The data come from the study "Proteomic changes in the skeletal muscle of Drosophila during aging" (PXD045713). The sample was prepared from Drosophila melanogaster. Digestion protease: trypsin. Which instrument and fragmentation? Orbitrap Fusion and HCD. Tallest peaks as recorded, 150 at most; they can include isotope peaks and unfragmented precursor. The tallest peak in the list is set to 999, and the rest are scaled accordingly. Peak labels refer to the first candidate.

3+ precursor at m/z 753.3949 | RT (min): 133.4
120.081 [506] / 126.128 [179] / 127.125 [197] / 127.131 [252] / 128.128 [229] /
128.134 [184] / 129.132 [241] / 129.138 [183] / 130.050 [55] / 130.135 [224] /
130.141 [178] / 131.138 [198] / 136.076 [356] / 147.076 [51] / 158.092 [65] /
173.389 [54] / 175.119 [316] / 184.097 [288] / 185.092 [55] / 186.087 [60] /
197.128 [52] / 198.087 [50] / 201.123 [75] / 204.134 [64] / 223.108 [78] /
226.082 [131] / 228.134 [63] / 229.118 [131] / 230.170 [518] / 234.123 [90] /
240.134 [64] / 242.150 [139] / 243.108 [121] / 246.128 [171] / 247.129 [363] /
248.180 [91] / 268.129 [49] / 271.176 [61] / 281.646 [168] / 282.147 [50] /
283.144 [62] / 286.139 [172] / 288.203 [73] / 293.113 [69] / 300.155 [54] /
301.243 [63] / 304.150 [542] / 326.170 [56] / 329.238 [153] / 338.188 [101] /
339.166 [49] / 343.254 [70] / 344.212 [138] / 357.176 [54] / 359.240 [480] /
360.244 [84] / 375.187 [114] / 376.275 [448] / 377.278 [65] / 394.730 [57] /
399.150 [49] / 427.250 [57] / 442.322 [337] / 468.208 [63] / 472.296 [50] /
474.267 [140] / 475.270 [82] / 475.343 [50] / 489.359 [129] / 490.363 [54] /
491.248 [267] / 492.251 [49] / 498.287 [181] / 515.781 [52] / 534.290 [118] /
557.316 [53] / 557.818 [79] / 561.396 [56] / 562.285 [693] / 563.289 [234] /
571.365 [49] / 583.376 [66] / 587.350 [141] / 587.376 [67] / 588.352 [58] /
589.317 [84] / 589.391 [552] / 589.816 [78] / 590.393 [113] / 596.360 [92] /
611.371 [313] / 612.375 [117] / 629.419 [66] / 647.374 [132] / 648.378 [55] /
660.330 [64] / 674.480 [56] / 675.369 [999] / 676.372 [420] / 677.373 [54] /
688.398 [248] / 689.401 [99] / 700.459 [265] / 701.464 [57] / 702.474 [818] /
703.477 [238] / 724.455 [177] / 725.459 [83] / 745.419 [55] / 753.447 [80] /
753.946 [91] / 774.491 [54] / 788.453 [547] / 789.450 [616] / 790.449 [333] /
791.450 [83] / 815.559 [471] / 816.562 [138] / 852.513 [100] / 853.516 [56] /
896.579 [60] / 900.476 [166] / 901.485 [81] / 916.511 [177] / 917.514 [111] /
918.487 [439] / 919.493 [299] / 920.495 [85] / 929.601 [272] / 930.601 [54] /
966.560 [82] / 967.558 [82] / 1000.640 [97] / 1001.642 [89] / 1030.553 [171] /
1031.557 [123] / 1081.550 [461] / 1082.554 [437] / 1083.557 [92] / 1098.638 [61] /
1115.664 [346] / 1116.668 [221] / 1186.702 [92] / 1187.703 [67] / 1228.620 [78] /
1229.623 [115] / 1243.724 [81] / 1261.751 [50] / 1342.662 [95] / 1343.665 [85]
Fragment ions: y1 175.119; y2 288.203; y3 359.240; y4 474.267; y5 587.350; y6 688.398; y7 789.450; y8 918.487; y9 1081.550; y10 1228.620; y11 1342.662; b1 344.212; b2 491.248; b3 562.285; b4 675.369; b5 788.453; b6 916.511; b7 1030.553; y1-NH3 158.092; y2-NH3 271.176; y8-H2O 900.476; b2-CH4SO 427.250; b3-CH4SO 498.287; b4-CH4SO 611.371; b5-CH4SO 724.455; b6-CH4SO 852.513; b7-CH4SO 966.560; a3 534.290; a4 647.374; LD-CO internal 201.123; LD internal 229.118; LQ internal 242.150; QN internal 243.108; YE internal 293.113; LDA internal 300.155; F immonium 120.081; Y immonium 136.076; tag ion 230.170; reporter 126.128; reporter 127.125; reporter 127.131; reporter 128.128; reporter 128.134; reporter 129.132; reporter 129.138; reporter 130.135; reporter 130.141; reporter 131.138; y3 isotope 360.244; y4 isotope 475.270; b2 isotope 492.251; b3 isotope 563.289; y5 isotope 588.352; b4-CH4SO isotope 612.375; a4 isotope 648.378; b4 isotope 676.372; b4 2nd isotope 677.373; y6 isotope 689.401; b5-CH4SO isotope 725.459; y7 isotope 790.449; y7 2nd isotope 791.450; b6-CH4SO isotope 853.516; y8-H2O isotope 901.485; b6 isotope 917.514; y8 isotope 919.493; y8 2nd isotope 920.495; b7-CH4SO isotope 967.558; b7 isotope 1031.557; y9 isotope 1082.554; y9 2nd isotope 1083.557; y10 isotope 1229.623; y11 isotope 1343.665
Candidate: (tmt)-NM(ox)ALLQNFYETTLDALR
Assignment confidence: confident, 99%
Modified residues: a TMT 6/10/11-plex tag on the N-terminus and oxidation on M2
Formula: C97[13C]4H161N24[15N]O31S
Calculated mass: 2257.1616 Da
Mass error: +0.6 ppm
Explained intensity: 60%
Bonds covered: 16 of 16
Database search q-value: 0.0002
From protein: COP9 signalosome complex subunit 2 (alien, Q94899)
Organism: Drosophila melanogaster
Precursor neutral mass: 2257.163 Da
Order taken from the database: none